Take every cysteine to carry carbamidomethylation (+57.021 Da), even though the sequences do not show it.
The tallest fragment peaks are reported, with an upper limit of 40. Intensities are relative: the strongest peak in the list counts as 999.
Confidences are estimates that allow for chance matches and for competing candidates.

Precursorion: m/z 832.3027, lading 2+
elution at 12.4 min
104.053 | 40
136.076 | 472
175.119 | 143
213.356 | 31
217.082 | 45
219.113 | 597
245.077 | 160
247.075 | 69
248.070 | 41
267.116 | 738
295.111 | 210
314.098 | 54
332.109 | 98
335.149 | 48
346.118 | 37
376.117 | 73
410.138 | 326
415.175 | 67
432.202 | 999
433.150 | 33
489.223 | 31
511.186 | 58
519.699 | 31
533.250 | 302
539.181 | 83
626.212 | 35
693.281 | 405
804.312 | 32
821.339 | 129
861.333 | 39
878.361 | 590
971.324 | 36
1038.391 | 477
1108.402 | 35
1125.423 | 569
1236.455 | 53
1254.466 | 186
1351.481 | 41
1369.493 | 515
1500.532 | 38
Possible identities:
1. YMDESCGQCTPCR | 99%
Chemical formula: C63H98N20O25S4 | Precursor mass error: +0.8 ppm | Share of listed intensity explained: 92% | Neutral mass: 1662.591 Da | Peptide ends: one end was not made by the enzyme
Interpreted peaks: 104.05: imm(M) | 136.08: imm(Y) | 175.12: y1 | 217.08: int ES | 245.08: int DE | 247.08: int MD | 248.07: int SC | 267.12: a2 | 295.11: b2 | 314.10: int DES-H2O | 332.11: int DES | 335.15: y2 | 346.12: int CGQ | 376.12: int MDE | 410.14: b3 | 415.18: y3-NH3 | 432.20: y3 | 433.15: int SCGQ | 511.19: y8-NH3^2 | 519.70: y8^2 | 533.25: y4 | 539.18: b4 | 626.21: b5 | 693.28: y5 | 804.31: y6-NH3 | 821.34: y6 | 861.33: y7-NH3 | 878.36: y7 | 971.32: b8 | 1038.39: y8 | 1108.40: y9-NH3 | 1125.42: y9 | 1236.46: y10-H2O | 1254.47: y10 | 1351.48: y11-H2O | 1369.49: y11 | 1500.53: y12

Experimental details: Sampled organism(s): Legionella pneumophila. The proteins were cleaved with trypsin. Recorded with HCD fragmentation (instrument: Q Exactive).